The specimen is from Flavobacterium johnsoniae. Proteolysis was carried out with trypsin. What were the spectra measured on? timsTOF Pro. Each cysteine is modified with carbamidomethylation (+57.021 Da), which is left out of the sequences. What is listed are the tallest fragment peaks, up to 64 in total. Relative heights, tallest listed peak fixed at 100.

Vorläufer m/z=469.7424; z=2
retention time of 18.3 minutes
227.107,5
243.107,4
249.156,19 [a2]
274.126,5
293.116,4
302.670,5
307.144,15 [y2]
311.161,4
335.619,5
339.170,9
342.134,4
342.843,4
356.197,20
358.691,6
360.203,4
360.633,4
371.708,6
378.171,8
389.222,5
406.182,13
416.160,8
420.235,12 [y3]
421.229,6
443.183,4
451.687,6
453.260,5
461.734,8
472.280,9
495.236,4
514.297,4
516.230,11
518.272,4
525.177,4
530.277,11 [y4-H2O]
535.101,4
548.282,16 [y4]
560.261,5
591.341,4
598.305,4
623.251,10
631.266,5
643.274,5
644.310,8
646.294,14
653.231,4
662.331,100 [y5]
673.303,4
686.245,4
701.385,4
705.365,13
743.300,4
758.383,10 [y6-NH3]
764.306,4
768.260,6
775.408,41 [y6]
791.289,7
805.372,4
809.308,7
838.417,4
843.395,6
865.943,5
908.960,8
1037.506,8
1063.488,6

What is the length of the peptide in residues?
7 residues.

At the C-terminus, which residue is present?
K (lysine).

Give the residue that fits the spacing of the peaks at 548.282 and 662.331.
For a gap of 114.049, the match is asparagine (N), with residue mass 114.043.

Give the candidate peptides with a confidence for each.
YLNQICK, 99%

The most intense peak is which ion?
It is y5 at m/z 662.331: the last 5 residues (NQICK), charge 1+.